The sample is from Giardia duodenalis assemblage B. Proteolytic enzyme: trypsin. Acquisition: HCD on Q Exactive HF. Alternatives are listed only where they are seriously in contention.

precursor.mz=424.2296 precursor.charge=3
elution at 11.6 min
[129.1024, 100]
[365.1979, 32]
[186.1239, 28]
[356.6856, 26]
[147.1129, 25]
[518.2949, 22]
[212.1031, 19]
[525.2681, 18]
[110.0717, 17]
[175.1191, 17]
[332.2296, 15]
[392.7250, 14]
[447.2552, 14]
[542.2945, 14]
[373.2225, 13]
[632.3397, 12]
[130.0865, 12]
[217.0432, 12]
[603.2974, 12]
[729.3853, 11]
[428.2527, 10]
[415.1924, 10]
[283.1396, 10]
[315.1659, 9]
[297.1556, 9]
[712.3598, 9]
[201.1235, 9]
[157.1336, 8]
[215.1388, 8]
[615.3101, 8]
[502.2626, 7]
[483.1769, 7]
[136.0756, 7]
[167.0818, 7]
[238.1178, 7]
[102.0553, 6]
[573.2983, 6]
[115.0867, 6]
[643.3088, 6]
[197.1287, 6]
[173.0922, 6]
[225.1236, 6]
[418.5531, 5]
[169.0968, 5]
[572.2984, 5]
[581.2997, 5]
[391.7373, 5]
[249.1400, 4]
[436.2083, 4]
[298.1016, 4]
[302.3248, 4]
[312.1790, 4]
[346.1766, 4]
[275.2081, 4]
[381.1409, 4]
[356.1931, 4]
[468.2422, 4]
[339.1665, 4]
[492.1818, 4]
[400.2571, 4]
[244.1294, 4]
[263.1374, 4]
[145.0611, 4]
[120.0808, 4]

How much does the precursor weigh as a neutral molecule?
The calculation (m/z − 1.00728) × 3 returns 1269.667 Da.

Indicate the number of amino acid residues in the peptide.
Residue count: 12.

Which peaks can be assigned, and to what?
Imm-E 102.0553, y1-H2O 129.1024, y1-NH3 130.0865, y1 147.1129, b2-NH3 169.0968, b2 186.1239, int(NP) 212.1031, b5-NH3(2+) 263.1374, y2 275.2081, int(PNA) 283.1396, b3-H2O 297.1556, b3 315.1659, y3 332.2296, y7-H2O(2+) 356.1931, y7-NH3(2+) 356.6856, y7(2+) 365.1979, a4 400.2571, precursor-NH3(3+) 418.5531, b4 428.2527, y4 447.2552, y5 518.2949, b5-NH3 525.2681, b5 542.2945, y6-NH3 615.3101, y6 632.3397, y7-NH3 712.3598, y7 729.3853

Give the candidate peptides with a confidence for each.
GKELNPNADGKK - firm

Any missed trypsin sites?
Cleavage did not occur after K2 and K11; the total is 2.

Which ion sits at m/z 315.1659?
What appears at m/z 315.1659 is b3, namely the first 3 residues (GKE), charge 1+.

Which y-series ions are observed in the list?
y1, y2, y3, y4, y5, y6 and y7.

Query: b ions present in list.
b2, b3, b4 and b5.